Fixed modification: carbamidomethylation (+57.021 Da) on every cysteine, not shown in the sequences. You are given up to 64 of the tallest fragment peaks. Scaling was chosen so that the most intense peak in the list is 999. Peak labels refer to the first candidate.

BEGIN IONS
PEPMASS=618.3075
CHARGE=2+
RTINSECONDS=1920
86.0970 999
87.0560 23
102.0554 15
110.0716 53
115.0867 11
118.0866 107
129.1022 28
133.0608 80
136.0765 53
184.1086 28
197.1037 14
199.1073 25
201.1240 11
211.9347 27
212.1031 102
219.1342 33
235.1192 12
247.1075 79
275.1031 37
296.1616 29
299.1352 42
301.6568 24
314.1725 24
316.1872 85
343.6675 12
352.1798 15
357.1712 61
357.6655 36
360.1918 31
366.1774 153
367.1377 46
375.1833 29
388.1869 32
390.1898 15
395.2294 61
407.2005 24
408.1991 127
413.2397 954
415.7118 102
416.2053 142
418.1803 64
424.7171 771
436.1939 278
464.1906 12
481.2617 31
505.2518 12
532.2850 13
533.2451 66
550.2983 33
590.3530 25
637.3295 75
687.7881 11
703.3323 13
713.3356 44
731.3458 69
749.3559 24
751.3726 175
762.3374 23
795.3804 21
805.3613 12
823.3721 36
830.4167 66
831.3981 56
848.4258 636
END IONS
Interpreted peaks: 118.09 [y1] | 219.13 [y2] | 316.19 [y3] | 413.24 [y4] | 550.30 [y5] | 637.33 [y6] | 751.37 [y7] | 848.43 [y8] | 424.72 [y8^2] | 481.26 [y9^2] | 275.10 [b2] | 388.19 [b3] | 823.37 [b7] | 201.12 [y2-H2O] | 395.23 [y4-H2O] | 532.29 [y5-H2O] | 830.42 [y8-H2O] | 831.40 [y8-NH3] | 415.71 [y8-H2O^2] | 416.21 [y8-NH3^2] | 805.36 [b7-H2O] | 247.11 [a2] | 360.19 [a3] | 795.38 [a7] | 184.11 [PN-CO internal] | 199.11 [PT internal] | 212.10 [PN internal] | 235.12 [HP internal] | 296.16 [PPT internal] | 299.14 [PNS internal] | 436.19 [PNSH internal] | 533.25 [PNSHP internal] | 86.10 [imm(L/I)] | 87.06 [imm(N)] | 110.07 [imm(H)] | 136.08 [imm(Y)]
Top hit: (pyro)-QYLPNSHPPTV
Confidence: near certain
Chemical formula: C57H82N14O17 | Theoretical neutral mass: 1234.5982 Da | Matched intensity: 84% | Order taken from the database: Q1-Y2

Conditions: In terms of species, the sample is from Homo sapiens. Sample details: material: breast milk. Fragmentation = HCD.